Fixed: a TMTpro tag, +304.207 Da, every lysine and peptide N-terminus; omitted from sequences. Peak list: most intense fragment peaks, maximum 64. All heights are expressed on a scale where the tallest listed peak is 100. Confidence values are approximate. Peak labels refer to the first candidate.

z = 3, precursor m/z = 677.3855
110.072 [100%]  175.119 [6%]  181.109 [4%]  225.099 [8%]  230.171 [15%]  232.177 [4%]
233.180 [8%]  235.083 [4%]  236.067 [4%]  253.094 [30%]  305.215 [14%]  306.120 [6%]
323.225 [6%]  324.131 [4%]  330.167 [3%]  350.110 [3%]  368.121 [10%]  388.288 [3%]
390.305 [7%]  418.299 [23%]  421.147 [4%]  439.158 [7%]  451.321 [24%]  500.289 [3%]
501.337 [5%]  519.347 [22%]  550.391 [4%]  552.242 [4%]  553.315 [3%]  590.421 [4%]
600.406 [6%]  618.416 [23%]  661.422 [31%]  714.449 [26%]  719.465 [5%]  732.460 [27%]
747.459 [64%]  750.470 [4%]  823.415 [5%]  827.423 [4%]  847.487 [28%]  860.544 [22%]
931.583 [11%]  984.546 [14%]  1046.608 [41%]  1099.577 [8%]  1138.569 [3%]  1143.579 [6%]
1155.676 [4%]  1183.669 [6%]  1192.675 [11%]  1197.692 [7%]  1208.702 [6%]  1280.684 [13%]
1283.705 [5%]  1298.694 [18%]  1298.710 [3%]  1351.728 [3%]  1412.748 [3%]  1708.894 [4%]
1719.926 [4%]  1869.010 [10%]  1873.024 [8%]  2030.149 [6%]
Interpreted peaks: 451.32 [y1]; 550.39 [y2]; 661.42 [y3]; 732.46 [y4]; 847.49 [y5]; 984.55 [y6]; 1099.58 [y7]; 1283.71 [y9]; 1412.75 [y10]; 418.30 [b1]; 519.35 [b2]; 618.42 [b3]; 747.46 [b4]; 860.54 [b5]; 931.58 [b6]; 1046.61 [b7]; 1183.67 [b8]; 1298.69 [b9]; 714.45 [y4-H2O]; 501.34 [b2-H2O]; 600.41 [b3-H2O]; 1280.68 [b9-H2O]; 1351.73 [b10-H2O]; 390.31 [a1]; 590.42 [a3]; 719.47 [a4]; 1155.68 [a8]; 2030.15 [p]; 225.10 [DH-CO internal]; 253.09 [DH internal]; 324.13 [ADH internal]; 330.17 [TVE internal]; 368.12 [DHD internal]; 439.16 [ADHD internal]; 110.07 [immonium H]; 305.22 [cleaved tag]
First choice: LTVELADHDAE(-18.01)VK, probability 0.85; or LTVELADHD(-18.01)AEVK, probability 0.05
Mods: dehydration on E11
Molecular formula: C78[13C]14H150N18[15N]4O28
Precursor error: +0.3 ppm
Bonds covered: 12 of 12
Taxon: Homo sapiens
Neutral mass: 2029.135 Da

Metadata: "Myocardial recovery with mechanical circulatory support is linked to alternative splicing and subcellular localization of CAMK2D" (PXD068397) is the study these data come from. Taxonomy: Homo sapiens. Cleaved with trypsin. The mass spectrometer was Q Exactive HF-X. Charge deconvolution was applied to those fragments whose charge was readable.